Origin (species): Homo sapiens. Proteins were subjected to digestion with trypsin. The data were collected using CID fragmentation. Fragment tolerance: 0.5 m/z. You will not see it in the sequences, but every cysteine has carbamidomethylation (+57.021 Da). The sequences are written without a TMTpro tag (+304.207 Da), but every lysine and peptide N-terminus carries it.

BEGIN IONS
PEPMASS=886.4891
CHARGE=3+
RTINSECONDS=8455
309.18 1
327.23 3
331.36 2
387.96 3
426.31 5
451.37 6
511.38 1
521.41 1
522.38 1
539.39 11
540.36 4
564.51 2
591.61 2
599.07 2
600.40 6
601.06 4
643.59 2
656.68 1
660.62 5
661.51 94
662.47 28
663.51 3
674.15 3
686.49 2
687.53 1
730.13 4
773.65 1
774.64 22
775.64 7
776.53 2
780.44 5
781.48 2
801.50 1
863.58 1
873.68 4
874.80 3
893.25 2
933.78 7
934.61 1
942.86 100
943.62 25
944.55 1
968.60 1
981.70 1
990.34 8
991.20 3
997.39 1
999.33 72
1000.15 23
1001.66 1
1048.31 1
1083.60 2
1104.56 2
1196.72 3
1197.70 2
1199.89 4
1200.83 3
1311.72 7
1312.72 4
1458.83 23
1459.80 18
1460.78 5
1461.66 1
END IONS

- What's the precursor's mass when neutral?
  Applying (m/z − 1.00728) × 3 yields 2656.445 Da.

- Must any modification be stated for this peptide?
  Nope.

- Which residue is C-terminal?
  Lysine (K).

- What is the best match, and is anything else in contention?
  {"ECSVTSDLDFPTQVIPLK": 0.99}

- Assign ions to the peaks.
  331.36 (y3++), 387.96 (y4++), 451.37 (y1), 564.51 (y2), 600.40 (y8++), 661.51 (y3), 662.47 (y3 iso1), 674.15 (y9++), 730.13 (b10++), 774.64 (y4), 775.64 (y4 iso1), 780.44 (b4), 781.48 (b4 iso1), 873.68 (y5), 874.80 (y5 iso1), 942.86 (b14++), 999.33 (b15++), 1083.60 (b7), 1196.72 (b8), 1197.70 (b8 iso1), 1199.89 (y8), 1200.83 (y8 iso1), 1311.72 (b9), 1312.72 (b9 iso1), 1458.83 (b10), 1459.80 (b10 iso1)

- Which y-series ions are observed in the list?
  y1, y2, y3, y4, y5, y8 and y9.